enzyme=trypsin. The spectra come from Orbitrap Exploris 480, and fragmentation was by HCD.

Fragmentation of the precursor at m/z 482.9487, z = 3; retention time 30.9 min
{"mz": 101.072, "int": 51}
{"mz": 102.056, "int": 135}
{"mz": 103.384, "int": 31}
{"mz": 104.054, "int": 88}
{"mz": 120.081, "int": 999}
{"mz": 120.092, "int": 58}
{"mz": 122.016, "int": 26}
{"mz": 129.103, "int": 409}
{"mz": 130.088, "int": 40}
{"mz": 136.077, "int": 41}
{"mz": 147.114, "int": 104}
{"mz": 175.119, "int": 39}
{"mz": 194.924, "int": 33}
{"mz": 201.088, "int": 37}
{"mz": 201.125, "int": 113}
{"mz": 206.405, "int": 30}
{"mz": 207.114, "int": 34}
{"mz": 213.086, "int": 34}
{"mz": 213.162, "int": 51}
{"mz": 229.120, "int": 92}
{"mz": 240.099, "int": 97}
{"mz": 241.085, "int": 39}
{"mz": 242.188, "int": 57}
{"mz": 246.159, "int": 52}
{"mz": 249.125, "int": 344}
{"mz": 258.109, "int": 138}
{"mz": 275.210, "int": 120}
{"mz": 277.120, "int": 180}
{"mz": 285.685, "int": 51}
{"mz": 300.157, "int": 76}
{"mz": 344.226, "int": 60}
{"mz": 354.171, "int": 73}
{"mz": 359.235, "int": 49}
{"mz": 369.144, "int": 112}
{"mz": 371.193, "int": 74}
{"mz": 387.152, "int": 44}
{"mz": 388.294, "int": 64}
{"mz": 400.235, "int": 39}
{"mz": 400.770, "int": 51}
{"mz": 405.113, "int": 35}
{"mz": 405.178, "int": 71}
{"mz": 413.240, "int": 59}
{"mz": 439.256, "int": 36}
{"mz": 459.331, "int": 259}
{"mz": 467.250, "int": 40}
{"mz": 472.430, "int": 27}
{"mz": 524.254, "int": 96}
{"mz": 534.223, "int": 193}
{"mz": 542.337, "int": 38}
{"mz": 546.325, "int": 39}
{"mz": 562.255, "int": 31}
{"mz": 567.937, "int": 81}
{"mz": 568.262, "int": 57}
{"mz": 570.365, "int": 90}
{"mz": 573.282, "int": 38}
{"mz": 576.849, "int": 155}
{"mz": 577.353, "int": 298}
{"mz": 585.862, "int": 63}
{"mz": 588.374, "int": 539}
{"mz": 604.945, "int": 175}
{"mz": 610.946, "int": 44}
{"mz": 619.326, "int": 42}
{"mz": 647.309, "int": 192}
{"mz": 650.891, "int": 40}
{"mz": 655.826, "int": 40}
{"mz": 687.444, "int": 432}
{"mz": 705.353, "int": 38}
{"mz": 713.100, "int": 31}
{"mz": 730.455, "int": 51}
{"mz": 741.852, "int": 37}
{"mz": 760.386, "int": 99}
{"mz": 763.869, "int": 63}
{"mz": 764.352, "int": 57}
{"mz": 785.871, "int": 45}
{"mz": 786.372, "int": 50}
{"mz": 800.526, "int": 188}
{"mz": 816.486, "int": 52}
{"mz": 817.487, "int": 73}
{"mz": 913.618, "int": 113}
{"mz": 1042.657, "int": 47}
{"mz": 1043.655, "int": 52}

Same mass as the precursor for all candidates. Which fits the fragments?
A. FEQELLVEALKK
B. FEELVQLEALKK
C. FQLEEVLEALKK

FEQELLVEALKK, choice A.

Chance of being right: 0.99
Marked peaks: 101.072 = imm Q; 102.056 = imm E; 120.081 = imm F; 129.103 = y1-H2O; 130.088 = y1-NH3; 147.114 = y1; 201.088 = internal EA; 201.125 = internal VE-CO; 213.162 = internal LV; 229.120 = internal VE; 240.099 = internal EQ-H2O; 242.188 = internal LK; 249.125 = a2; 258.109 = internal EQ; 275.210 = y2; 277.120 = b2; 285.685 = y5-H2O^2; 300.157 = internal VEA; 344.226 = y6^2; 369.144 = internal EQE-H2O; 371.193 = internal QEL; 387.152 = internal EQE; 388.294 = y3; 400.770 = y7^2; 405.178 = b3; 413.240 = internal LVEA; 459.331 = y4; 534.223 = b4; 570.365 = y5-H2O; 577.353 = y10-NH3^2; 585.862 = y10^2; 588.374 = y5; 647.309 = b5; 687.444 = y6; 760.386 = b6; 800.526 = y7; 913.618 = y8; 1042.657 = y9; 1043.655 = y9 iso1